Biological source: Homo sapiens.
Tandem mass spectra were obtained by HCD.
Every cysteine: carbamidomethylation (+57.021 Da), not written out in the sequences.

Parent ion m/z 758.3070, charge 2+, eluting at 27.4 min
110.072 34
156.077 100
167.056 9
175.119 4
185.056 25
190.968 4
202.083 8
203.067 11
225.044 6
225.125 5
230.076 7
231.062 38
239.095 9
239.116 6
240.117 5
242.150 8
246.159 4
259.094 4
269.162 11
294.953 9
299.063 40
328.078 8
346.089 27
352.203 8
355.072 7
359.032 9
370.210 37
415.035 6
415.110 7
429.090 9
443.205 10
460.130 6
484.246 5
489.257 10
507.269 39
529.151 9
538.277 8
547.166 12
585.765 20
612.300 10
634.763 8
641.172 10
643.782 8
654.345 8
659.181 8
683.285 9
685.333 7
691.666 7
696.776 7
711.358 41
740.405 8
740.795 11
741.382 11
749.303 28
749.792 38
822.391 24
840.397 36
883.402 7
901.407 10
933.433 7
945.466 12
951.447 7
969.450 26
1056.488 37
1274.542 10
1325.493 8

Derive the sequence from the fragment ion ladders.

Charge 2+ and m/z 758.3070 put the neutral mass of the precursor at 1514.599 Da.

The y series goes from the C-terminus, and its starting value is water plus a proton (19.018):
y1 156.077: +137.059 = H
y2 269.162: +113.085 = L/I
y3 370.210: +101.048 = T
y4 507.269: +137.059 = H
y5 654.345: +147.076 = F
y6 711.358: +57.013 = G
y7 840.397: +129.039 = E
y8 969.450: +129.053 = E
y9 1056.488: +87.038 = S
The last y ion falls 459.12 short of MH+, which corresponds to a stretch that the mass alone does not identify

The b-ion series, read from the N-terminus, with a start of 1.007 (one proton):
b2 231.062: +230.055 = tentatively D + D
b3 346.089: +115.027 = D
b4 460.130: +114.041 = N
b5 547.166: +87.036 = S

Result: [230.055 Da]DNSEEGFHTLH, incomplete where a mass is shown. Read L as L or I.

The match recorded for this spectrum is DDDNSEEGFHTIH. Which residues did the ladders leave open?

230.055 Da is DD, whose residues add up to 230.054.
Its calculated mass is 1514.591 Da, and the precursor gives 1514.599.

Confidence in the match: high
Fragment assignments:
* 110.072 = Imm-H
* 156.077 = y1
* 202.083 = int NS
* 203.067 = a2
* 230.076 = int DN
* 231.062 = b2
* 239.116 = int HT
* 259.094 = int EE
* 269.162 = y2
* 328.078 = b3-H2O
* 346.089 = b3
* 352.203 = y3-H2O
* 370.210 = y3
* 443.205 = int GFHT
* 460.130 = b4
* 489.257 = y4-H2O
* 507.269 = y4
* 529.151 = b5-H2O
* 547.166 = b5
* 585.765 = y10^2+
* 634.763 = y11-NH3^2+
* 654.345 = y5
* 659.181 = b6-NH3
* 711.358 = y6
* 749.303 = precursor-H2O^2+
* 749.792 = precursor-NH3^2+
* 822.391 = y7-H2O
* 840.397 = y7
* 951.447 = y8-H2O
* 969.450 = y8
* 1056.488 = y9